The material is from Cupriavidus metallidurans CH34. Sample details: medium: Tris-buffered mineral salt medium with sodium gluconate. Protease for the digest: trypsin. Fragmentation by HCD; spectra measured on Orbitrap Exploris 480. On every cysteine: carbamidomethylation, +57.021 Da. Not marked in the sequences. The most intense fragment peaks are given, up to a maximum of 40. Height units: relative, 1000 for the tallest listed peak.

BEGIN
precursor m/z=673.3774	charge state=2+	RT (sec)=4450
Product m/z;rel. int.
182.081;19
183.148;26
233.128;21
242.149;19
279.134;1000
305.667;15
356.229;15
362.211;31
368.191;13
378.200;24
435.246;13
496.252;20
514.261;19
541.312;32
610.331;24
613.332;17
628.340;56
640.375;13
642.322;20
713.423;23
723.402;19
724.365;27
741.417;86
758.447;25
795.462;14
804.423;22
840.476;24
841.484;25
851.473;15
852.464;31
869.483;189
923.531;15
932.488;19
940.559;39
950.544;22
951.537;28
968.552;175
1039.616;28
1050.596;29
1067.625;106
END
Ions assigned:
182.081,y1
242.149,int LQ
279.134,y2
305.667,b7-18^2
356.229,b4
362.211,b8-18^2
378.200,y3
435.246,b9^2
541.312,b6
610.331,b7-18
628.340,b7
741.417,b8
841.484,a9
851.473,b9-18
852.464,b9-17
869.483,b9
940.559,a10
950.544,b10-18
968.552,b10
1050.596,b11-17
1067.625,b11
Ranking:
1) KVGANASLQVVPY | very high, 99%
Elemental formula: C61H100N16O18; Explained intensity: 83%; Bond coverage: 8 of 12; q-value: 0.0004; Protein match: 4-hydroxy-tetrahydrodipicolinate synthase (dapA, Q1LPH2); Neutral mass: 1344.740 Da; Residues the ladder does not order: K1-A4, N5-A6